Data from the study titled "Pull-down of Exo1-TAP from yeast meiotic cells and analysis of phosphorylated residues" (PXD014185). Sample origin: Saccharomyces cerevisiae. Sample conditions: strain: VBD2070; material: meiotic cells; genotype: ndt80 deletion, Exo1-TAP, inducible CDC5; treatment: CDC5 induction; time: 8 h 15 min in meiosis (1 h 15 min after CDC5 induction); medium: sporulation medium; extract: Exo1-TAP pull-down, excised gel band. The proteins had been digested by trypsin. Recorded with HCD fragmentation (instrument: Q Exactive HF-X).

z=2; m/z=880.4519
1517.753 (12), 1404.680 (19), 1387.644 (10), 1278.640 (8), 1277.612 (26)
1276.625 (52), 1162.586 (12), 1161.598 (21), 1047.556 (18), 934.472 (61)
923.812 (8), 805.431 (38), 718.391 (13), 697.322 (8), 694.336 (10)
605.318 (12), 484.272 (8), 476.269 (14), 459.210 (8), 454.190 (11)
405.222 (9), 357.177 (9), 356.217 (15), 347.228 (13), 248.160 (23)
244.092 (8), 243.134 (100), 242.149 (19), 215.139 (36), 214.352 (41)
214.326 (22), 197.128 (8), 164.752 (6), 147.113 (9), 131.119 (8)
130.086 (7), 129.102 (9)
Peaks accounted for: 147.113 y1 +K | 248.160 y2 +T | 347.228 y3 +V | 476.269 y4 +E | 605.318 y5 +E | 718.391 y6 +L | 805.431 y7 +S | 934.472 y8 +E | 1047.556 y9 +L | 1161.598 y10 +N | 1276.625 y11 +D | 1404.680 y12 +Q | 1517.753 y13 +L | 243.134 b2 +LE | 356.217 b3 +L | 484.272 b4 +Q | 129.102 y1-H2O | 130.086 y1-NH3 | 1387.644 y12-NH3 | 694.336 y12-NH3++ | 215.139 a2 | 242.149 internal LQ | 244.092 internal QD | 357.177 internal LQD | 459.210 internal ESLE
Shortlist:
1) LELQDNLESLEEVTK (99%)
Mods: none
Chemical formula: C75H126N18O30
Calculated mass: 1758.8887 Da
Precursor error: +0.3 ppm
Explained intensity: 77%
Backbone bonds with an ion: 13 of 14
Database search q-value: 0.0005
Precursor neutral mass: 1758.889 Da
Order not shown by the fragments: L1-E2